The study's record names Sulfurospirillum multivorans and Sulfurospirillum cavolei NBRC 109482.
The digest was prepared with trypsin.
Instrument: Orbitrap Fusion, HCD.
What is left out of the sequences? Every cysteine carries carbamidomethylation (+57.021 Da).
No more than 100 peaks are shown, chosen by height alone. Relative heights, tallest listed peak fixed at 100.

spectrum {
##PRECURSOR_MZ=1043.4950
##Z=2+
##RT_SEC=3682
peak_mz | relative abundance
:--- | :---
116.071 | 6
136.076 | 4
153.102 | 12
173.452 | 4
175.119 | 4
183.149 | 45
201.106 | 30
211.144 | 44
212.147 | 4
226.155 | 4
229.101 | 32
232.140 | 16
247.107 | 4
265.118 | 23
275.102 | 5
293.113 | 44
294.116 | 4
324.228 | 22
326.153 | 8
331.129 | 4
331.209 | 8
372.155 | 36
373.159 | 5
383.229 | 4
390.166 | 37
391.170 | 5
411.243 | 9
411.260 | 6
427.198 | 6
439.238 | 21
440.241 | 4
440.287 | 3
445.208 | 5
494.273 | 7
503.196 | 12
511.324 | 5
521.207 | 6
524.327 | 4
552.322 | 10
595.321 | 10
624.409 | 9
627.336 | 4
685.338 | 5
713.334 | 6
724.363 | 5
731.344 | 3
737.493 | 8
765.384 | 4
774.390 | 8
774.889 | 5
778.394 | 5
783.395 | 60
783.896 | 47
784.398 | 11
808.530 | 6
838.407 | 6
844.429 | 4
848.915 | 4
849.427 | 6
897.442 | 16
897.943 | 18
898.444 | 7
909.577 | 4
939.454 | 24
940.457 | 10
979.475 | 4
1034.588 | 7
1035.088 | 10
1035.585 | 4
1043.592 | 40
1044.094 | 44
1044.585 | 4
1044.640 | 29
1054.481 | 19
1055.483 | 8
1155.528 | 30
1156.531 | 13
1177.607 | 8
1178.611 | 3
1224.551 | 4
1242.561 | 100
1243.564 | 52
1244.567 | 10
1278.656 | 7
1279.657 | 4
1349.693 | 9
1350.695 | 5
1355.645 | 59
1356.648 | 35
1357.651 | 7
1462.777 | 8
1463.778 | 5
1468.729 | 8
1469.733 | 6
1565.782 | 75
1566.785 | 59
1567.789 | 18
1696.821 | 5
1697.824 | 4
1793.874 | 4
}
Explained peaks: 175.119 = y1+ +R | 232.140 = y2+ +G | 331.209 = y3+ +V | 494.273 = y4+ +Y | 595.321 = y5+ +T | 724.363 = y6+ +E | 838.407 = y7+ +N | 939.454 = y8+ +T | 1054.481 = y9+ +D | 1155.528 = y10+ +T | 1242.561 = y11+ +S | 1355.645 = y12+ +I | 1468.729 = y13+ +I | 1565.782 = y14+ +P | 783.395 = y14++ | 1696.821 = y15+ +M | 848.915 = y15++ | 1793.874 = y16+ +P | 897.442 = y16++ | 293.113 = b2+ +EY | 390.166 = b3+ +P | 521.207 = b4+ +M | 731.344 = b6+ +PI | 844.429 = b7+ +I | 1224.551 = y11-H2O+ | 774.390 = y14-H2O++ | 275.102 = b2-H2O+ | 372.155 = b3-H2O+ | 503.196 = b4-H2O+ | 713.334 = b6-H2O+ | 265.118 = a2+ | 183.149 = internal PI-CO | 201.106 = internal PM-CO | 211.144 = internal PI | 229.101 = internal PM | 324.228 = internal PII | 326.153 = internal PMP | 411.260 = internal PIIS | 439.238 = internal PMPI | 552.322 = internal PMPII | 627.336 = internal PIISTD | 136.076 = imm. Y | 212.147 = internal PI M+1 | 294.116 = b2+ M+1 | 373.159 = b3-H2O+ M+1 | 391.170 = b3+ M+1 | 440.241 = internal PMPI M+1 | 774.889 = y14-H2O++ M+1 | 783.896 = y14++ M+1 | 784.398 = y14++ M+2 | 897.943 = y16++ M+1 | 898.444 = y16++ M+2 | 940.457 = y8+ M+1 | 1055.483 = y9+ M+1 | 1156.531 = y10+ M+1 | 1243.564 = y11+ M+1 | 1244.567 = y11+ M+2 | 1356.648 = y12+ M+1 | 1357.651 = y12+ M+2 | 1469.733 = y13+ M+1 | 1566.785 = y14+ M+1 | 1567.789 = y14+ M+2 | 1697.824 = y15+ M+1
Sequences that fit:
  EYPMPIISTDTNETYVGR	confident, 99%
Modified residues: none; Calculated monoisotopic mass: 2084.9725 Da; Precursor error: +1.4 ppm; Explained intensity: 80%